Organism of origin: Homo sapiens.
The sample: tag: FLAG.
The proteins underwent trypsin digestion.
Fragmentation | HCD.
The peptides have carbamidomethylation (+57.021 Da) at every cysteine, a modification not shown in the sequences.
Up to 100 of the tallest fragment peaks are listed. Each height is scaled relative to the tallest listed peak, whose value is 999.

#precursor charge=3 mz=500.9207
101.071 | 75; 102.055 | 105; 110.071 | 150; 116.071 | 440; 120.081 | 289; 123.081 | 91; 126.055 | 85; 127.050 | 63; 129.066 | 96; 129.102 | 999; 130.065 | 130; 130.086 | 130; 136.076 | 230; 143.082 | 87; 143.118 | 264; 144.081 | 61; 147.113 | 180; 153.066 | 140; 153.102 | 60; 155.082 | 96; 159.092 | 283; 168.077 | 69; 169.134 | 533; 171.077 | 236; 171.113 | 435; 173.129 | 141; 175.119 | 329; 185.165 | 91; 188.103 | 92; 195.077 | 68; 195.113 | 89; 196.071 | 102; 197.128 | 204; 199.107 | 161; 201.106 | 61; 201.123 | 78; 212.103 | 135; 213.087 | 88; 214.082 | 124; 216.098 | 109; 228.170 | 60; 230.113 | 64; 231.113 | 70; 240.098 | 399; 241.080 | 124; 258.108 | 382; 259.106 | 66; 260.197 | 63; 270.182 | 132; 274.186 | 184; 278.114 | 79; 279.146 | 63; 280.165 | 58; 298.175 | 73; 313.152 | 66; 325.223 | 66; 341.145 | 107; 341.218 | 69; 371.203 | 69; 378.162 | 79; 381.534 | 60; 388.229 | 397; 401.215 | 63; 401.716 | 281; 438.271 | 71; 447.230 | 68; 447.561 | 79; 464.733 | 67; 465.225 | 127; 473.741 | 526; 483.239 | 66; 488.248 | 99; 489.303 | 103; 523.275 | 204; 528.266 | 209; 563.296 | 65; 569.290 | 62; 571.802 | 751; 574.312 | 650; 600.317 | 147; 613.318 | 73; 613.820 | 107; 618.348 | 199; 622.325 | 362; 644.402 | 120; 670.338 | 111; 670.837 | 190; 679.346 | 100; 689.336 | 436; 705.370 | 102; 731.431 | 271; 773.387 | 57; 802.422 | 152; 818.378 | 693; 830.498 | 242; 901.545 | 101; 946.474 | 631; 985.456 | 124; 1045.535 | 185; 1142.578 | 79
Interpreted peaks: 175.12: y1 +R | 274.19: y2 +V | 388.23: y3 +N | 574.31: y4 +W | 689.34: y5 +D | 818.38: y6 +E | 946.47: y7 +K | 473.74: y7++ | 1045.54: y8 +V | 523.28: y8++ | 571.80: y9++ +P | 381.53: y9+++ | 622.33: y10++ +T | 679.35: y11++ +N | 258.11: b2 +[Acetyl]-TN | 371.20: y3-NH3 | 279.15: y4-NH3++ | 464.73: y7-H2O++ | 465.23: y7-NH3++ | 613.32: y10-H2O++ | 670.34: y11-H2O++ | 670.84: y11-NH3++ | 240.10: b2-H2O | 241.08: b2-NH3 | 341.15: b3-H2O | 116.07: a1 | 230.11: a2 | 169.13: PV-CO internal | 171.11: TP-CO internal | 188.10: NT-CO internal | 197.13: PV internal | 199.11: TP internal | 216.10: NT internal | 228.17: VK internal | 280.17: TPV-H2O internal | 298.18: TPV internal | 313.15: NTP internal | 325.22: PVK internal | 569.29: PVKED internal | 102.06: E immonium | 159.09: W immonium | 613.82: y10-H2O++ iso1
Candidates, best first: {"[Acetyl]-TNTPVKEDWNVR": "high"}
Mods: acetylation on the N-terminus
Molecular formula: C65H101N19O22
Theoretical neutral mass: 1499.7369 Da
Matched intensity: 57%
Cleavages seen: 11 of 11
Neutral mass: 1499.740 Da